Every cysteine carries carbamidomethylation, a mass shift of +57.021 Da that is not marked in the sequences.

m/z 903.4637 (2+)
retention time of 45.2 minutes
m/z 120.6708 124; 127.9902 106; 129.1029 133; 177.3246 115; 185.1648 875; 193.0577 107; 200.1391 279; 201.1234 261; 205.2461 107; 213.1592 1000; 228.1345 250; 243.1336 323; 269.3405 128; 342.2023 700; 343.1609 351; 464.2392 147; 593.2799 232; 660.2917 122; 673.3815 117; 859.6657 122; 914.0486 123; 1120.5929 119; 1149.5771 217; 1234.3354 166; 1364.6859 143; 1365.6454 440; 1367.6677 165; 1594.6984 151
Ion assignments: b(2) at 213.1592, a(2) at 185.1648, b(3) at 342.2023, y(12) at 1365.6454, internal-LE at 243.1336, internal-VT at 201.1234, y(5) at 593.2799, y(10) at 1149.5771, y(4) at 464.2392, y(1)-H2O at 129.1029
ID: VLEVTDGCLLIETSEK, 90%
Modifications: only the fixed ones
Calculated mass: 1804.9128 Da
Share of listed intensity explained: 61%
Bonds covered: 6 of 15
Measured neutral mass: 1804.913 Da

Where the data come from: Proteolysis: trypsin. The fragmentation method was HCD, and the measurements were made on Q Exactive HF.